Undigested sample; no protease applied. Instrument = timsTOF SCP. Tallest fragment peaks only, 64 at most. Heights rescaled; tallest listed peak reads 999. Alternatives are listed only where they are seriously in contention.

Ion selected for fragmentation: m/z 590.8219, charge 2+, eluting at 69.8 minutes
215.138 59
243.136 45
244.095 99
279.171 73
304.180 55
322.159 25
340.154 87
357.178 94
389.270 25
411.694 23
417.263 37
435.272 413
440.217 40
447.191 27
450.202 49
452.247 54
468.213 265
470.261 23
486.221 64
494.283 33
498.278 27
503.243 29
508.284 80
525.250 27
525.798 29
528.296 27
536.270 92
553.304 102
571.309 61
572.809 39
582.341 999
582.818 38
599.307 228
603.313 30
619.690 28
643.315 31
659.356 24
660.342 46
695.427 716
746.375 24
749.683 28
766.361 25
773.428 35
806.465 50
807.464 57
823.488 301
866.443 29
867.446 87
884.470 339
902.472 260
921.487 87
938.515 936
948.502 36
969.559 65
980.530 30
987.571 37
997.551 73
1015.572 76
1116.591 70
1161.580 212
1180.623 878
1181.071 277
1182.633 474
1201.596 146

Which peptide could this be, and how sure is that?
EIDQLFRIF
Probability: 0.99
Also possible: none

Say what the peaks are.
279.171 = y2, 435.272 = y3, 582.341 = y4, 695.427 = y5, 823.488 = y6, 938.515 = y7, 243.136 = b2, 486.221 = b4, 599.307 = b5, 746.375 = b6, 902.472 = b7, 1015.572 = b8, 508.284 = b8++, 417.263 = y3-H2O, 806.465 = y6-NH3, 921.487 = y7-NH3, 340.154 = b3-H2O, 468.213 = b4-H2O, 884.470 = b7-H2O, 997.551 = b8-H2O, 215.138 = a2, 571.309 = a5, 987.571 = a8, 244.095 = int DQ, 304.180 = int FR, 357.178 = int IDQ, 470.261 = int IDQL

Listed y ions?
y2, y3, y4, y5, y6 and y7.

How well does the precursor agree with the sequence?
The error is +0.4 ppm, given a calculated m/z of 590.8217.

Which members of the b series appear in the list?
b2, b4, b5, b6, b7 and b8.

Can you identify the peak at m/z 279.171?
The peak at m/z 279.171 is y2: the last 2 residues (IF), charge 1+.